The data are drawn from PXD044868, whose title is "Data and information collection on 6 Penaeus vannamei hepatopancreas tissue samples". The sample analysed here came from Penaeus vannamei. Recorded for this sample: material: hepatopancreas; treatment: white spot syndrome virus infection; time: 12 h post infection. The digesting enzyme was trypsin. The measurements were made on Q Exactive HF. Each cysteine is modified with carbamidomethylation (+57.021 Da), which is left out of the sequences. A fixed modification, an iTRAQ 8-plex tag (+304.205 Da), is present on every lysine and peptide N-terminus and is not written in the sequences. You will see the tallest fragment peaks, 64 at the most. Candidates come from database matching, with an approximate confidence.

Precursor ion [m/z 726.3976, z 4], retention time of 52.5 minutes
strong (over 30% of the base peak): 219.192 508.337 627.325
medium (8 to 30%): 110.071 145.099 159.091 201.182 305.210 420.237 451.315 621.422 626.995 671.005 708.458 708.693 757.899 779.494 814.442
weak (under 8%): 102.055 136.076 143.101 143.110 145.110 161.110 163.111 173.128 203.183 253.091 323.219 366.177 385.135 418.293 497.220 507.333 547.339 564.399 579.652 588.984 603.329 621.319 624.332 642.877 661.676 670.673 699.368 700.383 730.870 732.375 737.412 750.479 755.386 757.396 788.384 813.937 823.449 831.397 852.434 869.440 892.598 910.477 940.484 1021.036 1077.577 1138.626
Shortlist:
1. DGFIDKDDLHDMLASLGK: 99%
Mods: only the fixed ones | Formula: C107[13C]21H208N31[15N]3O39S | Matched intensity: 63% | Cleavages seen: 16 of 17 | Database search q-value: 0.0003 | Protein: Putative myosin regulatory light chain 2 smooth muscle (C7M84_016912, A0A423SLL0) | Measured neutral mass: 2901.561 Da | Order not shown by the fragments: G2-F3
Fragment annotation:
  110.071 imm(H)
  253.091 internal HD
  305.210 intact tag
  366.177 internal DLH
  420.237 b1
  451.315 y1
  497.220 internal LHDM
  508.337 y2
  588.984 b10³⁺
  621.422 y3
  624.332 b3
  627.325 b11³⁺
  642.877 b6²⁺
  671.005 b12³⁺
  700.383 b7²⁺
  708.458 y4
  708.693 b13³⁺
  732.375 b14³⁺
  737.412 b4
  757.899 b8²⁺
  779.494 y5
  814.442 b9²⁺
  852.434 b5
  940.484 b11²⁺
  1138.626 y8